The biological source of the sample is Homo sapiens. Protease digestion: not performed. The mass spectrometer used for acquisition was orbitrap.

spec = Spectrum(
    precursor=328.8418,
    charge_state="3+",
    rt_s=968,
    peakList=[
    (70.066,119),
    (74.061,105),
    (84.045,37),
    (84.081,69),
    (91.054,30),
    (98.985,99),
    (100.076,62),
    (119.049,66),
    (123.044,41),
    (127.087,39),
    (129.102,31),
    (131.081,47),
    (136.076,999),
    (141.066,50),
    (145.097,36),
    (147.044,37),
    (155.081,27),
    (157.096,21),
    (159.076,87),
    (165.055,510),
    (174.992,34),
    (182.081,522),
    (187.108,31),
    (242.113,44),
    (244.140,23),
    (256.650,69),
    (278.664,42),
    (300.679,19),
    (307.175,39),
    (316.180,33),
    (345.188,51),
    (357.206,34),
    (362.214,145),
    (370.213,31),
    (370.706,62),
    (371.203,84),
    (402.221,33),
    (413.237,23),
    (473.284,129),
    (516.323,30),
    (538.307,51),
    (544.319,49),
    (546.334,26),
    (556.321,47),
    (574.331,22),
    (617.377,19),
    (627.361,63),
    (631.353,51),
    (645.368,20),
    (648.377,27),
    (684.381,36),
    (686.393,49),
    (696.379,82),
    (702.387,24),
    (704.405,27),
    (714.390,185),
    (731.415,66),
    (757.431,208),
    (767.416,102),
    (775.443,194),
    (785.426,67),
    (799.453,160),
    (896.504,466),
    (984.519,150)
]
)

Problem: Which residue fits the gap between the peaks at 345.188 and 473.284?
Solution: A residue mass of 128.095, that of lysine (K), matches the observed gap of 128.096.

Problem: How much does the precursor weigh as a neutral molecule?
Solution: With 1.00728 as the proton mass, (m/z − 1.00728) × 3 = 983.504 Da.

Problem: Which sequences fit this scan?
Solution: RSTKTGTAY
Assignment confidence: 0.99

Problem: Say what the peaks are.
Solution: 74.06 T immonium, 84.08 K-NH3 immonium, 136.08 Y immonium, 182.08 y1, 244.14 b2, 278.66 b5-H2O^2+, 307.18 b6-H2O^2+, 316.18 b6^2+, 345.19 b3, 402.22 b8^2+, 473.28 b4, 546.33 a5, 556.32 b5-H2O, 574.33 b5, 631.35 b6, 714.39 b7-H2O, 785.43 b8-H2O

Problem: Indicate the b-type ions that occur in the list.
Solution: b2, b3, b4, b5, b6 and b8.